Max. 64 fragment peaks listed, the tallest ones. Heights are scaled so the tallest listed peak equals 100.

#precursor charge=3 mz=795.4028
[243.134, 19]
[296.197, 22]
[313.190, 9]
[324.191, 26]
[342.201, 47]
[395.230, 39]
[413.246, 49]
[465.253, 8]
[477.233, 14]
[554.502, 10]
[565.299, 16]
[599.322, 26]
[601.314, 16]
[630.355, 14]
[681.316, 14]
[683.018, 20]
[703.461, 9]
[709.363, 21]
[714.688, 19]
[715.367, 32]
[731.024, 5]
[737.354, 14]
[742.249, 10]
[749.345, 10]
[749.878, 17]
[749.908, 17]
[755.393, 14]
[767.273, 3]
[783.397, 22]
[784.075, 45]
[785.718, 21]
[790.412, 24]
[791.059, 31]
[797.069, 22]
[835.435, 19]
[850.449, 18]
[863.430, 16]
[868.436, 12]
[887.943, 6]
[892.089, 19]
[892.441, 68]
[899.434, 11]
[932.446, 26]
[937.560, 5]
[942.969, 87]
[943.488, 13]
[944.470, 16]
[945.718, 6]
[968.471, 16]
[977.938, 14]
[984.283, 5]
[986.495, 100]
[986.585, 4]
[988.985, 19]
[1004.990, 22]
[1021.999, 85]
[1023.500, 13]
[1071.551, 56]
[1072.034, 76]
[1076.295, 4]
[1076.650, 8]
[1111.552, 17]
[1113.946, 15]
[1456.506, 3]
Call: ELVASTDGLGLIHESINSNDATK
Estimated confidence: 0.90
Modifications: none
Formula: C100H166N28O39
Calculated mass: 2383.1867 Da
Precursor mass error: -0.1 ppm
Share of listed intensity explained: 47%
Cleavages seen: 8 of 22
Fragment annotation:
* 749.345 = y7
* 749.878 = y14++
* 892.441 = y17++
* 942.969 = y18++
* 986.495 = y19++
* 1021.999 = y20++
* 1071.551 = y21++
* 243.134 = b2
* 342.201 = b3
* 413.246 = b4
* 601.314 = b6
* 943.488 = b10
* 932.446 = y9-NH3
* 324.191 = b3-H2O
* 395.230 = b4-H2O
* 868.436 = b9-H2O
* 709.363 = b14-H2O++

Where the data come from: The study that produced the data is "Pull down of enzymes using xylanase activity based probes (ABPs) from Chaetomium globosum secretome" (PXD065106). Source species: Chaetomium globosum. Activity-based probe pull-down of xylanases from the secretome of Chaetomium globosum grown on arabinoxylan. Biotinylated probe 3-Bio was compared with a DMSO control to find arabinoxylan-specific xylanases by streptavidin enrichment and LC-MS/MS. Sample details: material: secretome; medium: Mandels medium with 10 g/L arabinoxylan; extract: streptavidin bead pull-down, tryptic digest. Protein cleavage by trypsin. For these measurements the instrument was timsTOF HT.